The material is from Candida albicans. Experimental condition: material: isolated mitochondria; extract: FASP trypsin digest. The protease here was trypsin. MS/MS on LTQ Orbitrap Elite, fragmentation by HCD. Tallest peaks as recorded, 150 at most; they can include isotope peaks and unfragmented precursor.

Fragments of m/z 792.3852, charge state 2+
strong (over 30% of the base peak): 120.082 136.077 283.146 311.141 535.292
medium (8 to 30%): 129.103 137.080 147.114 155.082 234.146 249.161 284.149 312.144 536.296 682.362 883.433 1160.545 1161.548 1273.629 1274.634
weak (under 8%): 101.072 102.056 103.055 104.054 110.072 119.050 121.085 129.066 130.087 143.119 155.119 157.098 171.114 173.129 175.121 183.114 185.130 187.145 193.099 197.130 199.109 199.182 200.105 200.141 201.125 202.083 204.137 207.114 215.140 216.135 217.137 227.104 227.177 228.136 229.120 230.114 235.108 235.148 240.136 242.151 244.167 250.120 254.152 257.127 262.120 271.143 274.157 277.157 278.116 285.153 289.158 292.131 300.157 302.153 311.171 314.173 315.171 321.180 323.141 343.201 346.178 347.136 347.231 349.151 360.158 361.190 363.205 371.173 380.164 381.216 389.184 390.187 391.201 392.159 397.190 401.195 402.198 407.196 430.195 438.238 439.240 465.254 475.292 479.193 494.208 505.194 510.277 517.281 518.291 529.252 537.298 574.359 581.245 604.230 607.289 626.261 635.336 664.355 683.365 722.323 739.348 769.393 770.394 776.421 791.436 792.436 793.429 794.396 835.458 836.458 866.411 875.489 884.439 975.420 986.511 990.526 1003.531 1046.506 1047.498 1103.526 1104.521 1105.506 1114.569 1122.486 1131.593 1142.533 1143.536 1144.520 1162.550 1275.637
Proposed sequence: FYLGGYNSFPGFSK
Match confidence: very high
Modified residues: none
Matched intensity: 79%
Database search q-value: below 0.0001
From protein: Sam51p (SAM51, A0A1D8PN01)
Position in protein: 365-378
Measured neutral mass: 1582.756 Da
Fragment annotation: 120.082: imm F, 121.085: imm F 13C, 129.103: y1-H2O, 130.087: y1-NH3, 136.077: imm Y, 137.080: imm Y 13C, 143.119: internal-LG-CO, 147.114: y1, 155.082: internal-PG, 171.114: internal-LG, 202.083: internal-NS, 207.114: internal-SF-CO, 216.135: y2-H2O, 228.136: internal-LGG, 234.146: y2, 235.108: internal-SF, 235.148: y2 13C, 249.161: internal-YL-CO, 250.120: internal-YN-CO, 277.157: internal-YL, 278.116: internal-YN, 283.146: a2, 284.149: a2 13C, 285.153: a2 13C2, 292.131: internal-GFS, 302.153: internal-FPG, 311.141: b2, 312.144: b2 13C, 349.151: internal-NSF, 363.205: y3-H2O, 381.216: y3, 389.184: internal-SFPG, 390.187: internal-SFPG 13C, 391.201: internal-YLGG, 392.159: internal-GGYN, 438.238: y4, 439.240: y4 13C, 517.281: y5-H2O, 535.292: y5, 536.296: y5 13C, 537.298: y5 13C2, 664.355: y6-H2O, 682.362: y6, 683.365: y6 13C, 769.393: y7, 770.394: y7 13C, 866.411: y8-NH3, 883.433: y8, 884.439: y8 13C, 1046.506: y9, 1103.526: y10, 1104.521: y10 13C, 1142.533: y11-H2O, 1160.545: y11, 1161.548: y11 13C, 1162.550: y11 13C2, 1273.629: y12, 1274.634: y12 13C, 1275.637: y12 13C2
Apparently also in the isolation window: IAEVLSYSPEYDAVSLSNISSK (3+, m/z 791.40): 185.130: b2, 314.173: b3, 321.180: y3, 635.336: y6, 776.421: b7, 835.458: y8